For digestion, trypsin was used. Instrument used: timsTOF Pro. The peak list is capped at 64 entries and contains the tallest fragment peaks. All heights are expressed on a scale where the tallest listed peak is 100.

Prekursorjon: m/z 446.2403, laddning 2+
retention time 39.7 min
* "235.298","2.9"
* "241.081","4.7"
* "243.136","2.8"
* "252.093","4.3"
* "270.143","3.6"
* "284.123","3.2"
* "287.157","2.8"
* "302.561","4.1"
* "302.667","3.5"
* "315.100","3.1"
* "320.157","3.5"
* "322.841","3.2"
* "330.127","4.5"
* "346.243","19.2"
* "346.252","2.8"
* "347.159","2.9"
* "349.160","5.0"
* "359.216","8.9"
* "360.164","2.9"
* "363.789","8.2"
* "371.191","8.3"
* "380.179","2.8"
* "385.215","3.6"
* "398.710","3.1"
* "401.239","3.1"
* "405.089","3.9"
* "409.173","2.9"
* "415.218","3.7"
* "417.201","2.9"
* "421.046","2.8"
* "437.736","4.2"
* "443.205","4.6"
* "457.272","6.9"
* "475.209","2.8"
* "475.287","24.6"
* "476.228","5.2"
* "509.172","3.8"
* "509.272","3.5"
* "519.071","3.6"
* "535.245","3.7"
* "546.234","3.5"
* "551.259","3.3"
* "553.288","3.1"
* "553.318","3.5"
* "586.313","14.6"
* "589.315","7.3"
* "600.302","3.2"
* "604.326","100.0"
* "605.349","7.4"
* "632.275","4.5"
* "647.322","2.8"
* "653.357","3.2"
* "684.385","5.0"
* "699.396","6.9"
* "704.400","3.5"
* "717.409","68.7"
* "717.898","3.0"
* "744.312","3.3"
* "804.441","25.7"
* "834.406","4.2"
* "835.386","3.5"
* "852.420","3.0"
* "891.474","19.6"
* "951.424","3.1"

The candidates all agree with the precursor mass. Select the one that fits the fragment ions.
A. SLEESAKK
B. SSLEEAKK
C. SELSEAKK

Best fit: B
Count of matched b and y ions: 3 for A, 8 for B and 5 for C.

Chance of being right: 99%
Matched peaks:
270.143	b3-H2O
302.667	y5 2+
330.127	int(EEA)
346.243	y3
417.201	b4
457.272	y4-H2O
475.287	y4
546.234	b5
586.313	y5-H2O
604.326	y5
699.396	y6-H2O
717.409	y6
804.441	y7
891.474	parent